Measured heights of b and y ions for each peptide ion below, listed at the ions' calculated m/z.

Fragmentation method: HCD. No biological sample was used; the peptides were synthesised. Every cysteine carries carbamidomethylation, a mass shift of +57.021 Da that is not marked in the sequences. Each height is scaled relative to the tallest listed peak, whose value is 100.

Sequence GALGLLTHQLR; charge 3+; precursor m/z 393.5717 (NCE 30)
129.066 : 19 = b2 | 175.119 : 19 = y1 | 242.150 : 6 = b3 | 277.164 : 28 = y4++ | 288.203 : 10 = y2 | 299.171 : 4 = b4 | 327.688 : 42 = y5++ | 384.230 : 43 = y6++
416.262 : 26 = y3 | 440.772 : 20 = y7++ | 469.283 : 96 = y8++ | 525.825 : 19 = y9++ | 553.320 : 56 = y4 | 654.368 : 100 = y5 | 767.452 : 43 = y6 | 937.558 : 8 = y8

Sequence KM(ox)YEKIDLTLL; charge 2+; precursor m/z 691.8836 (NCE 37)
132.102 : 37 = y1 | 245.186 : 100 = y2 | 276.138 : 42 = b2 | 346.234 : 8 = y3 | 405.215 : 10 = b6++ | 439.201 : 19 = b3 | 462.728 : 76 = b7++ | 519.270 : 21 = b8++
568.244 : 66 = b4 | 569.794 : 16 = b9++ | 696.339 : 52 = b5 | 809.423 : 42 = b6 | 924.450 : 72 = b7 | 1037.534 : 25 = b8 | 1138.581 : 28 = b9

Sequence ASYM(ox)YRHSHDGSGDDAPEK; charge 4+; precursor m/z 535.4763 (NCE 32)
147.113 : 25 = y1 | 159.076 : 22 = b2 | 187.108 : 13 = y3++ | 276.155 : 9 = y2 | 373.208 : 81 = y3 | 444.245 : 46 = y4 | 559.272 : 24 = y5 | 564.234 : 11 = y11++
565.887 : 12 = b15+++ | 660.943 : 62 = y17+++ | 661.273 : 70 = b11++ | 674.299 : 10 = y6 | 689.954 : 100 = y18+++ | 731.321 : 15 = y7 | 790.813 : 9 = b14++ | 835.861 : 11 = y15++
848.326 : 45 = b15++ | 875.374 : 20 = y9 | 883.845 : 11 = b16++ | 909.379 : 9 = y16++ | 990.401 : 11 = y10